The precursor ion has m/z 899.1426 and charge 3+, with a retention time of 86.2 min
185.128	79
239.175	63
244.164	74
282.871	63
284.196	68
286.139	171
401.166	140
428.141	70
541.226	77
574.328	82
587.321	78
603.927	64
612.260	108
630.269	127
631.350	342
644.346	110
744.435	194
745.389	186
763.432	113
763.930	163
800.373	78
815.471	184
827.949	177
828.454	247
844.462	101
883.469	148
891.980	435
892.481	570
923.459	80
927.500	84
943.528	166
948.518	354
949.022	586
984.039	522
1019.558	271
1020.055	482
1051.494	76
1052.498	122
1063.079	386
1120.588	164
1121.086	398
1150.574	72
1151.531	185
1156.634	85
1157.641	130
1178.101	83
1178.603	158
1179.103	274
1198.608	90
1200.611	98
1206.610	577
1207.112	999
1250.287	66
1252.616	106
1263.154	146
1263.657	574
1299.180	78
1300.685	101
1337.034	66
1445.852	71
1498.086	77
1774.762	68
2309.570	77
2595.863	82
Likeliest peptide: VALGDDSAAIQENRVGGVQALGGTGALR
Estimated confidence: firm
Alternative assignments: none
Mods: none
Elemental formula: C112H191N37O40
Share of listed intensity explained: 71%
Bond coverage: 17 of 27
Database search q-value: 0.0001
Species: Sparus aurata
Precursor neutral mass: 2694.406 Da
Stretches of unproven order: V1-A2, N13-V15, G16-V18, G23-R28
Ions assigned: 284.196 = b3 | 286.139 = int. LGD | 401.166 = int. LGDD | 574.328 = y6 | 631.350 = y7 | 744.435 = y8 | 763.432 = y16(2+) | 763.930 = y16(2+) 13C | 800.373 = b9 | 815.471 = y9 | 827.949 = y17(2+) | 828.454 = y17(2+) 13C | 883.469 = y18-NH3(2+) | 891.980 = y18(2+) | 892.481 = y18(2+) 13C | 943.528 = y10 | 948.518 = y19(2+) | 949.022 = y19(2+) 13C | 984.039 = y20(2+) | 1019.558 = y21(2+) | 1020.055 = y21(2+) 13C | 1063.079 = y22(2+) | 1120.588 = y23(2+) | 1121.086 = y23(2+) 13C | 1156.634 = y13 | 1178.101 = y24(2+) | 1178.603 = y24(2+) 13C | 1179.103 = y24(2+) 13C2 | 1206.610 = y25(2+) | 1207.112 = y25(2+) 13C | 1263.154 = y26(2+)

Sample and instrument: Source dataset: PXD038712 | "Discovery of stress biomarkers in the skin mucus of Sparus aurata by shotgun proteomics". Biological source: Sparus aurata. Experimental condition: material: skin mucus; treatment: hypoxia. The proteins had been digested by trypsin. Measured on Q Exactive.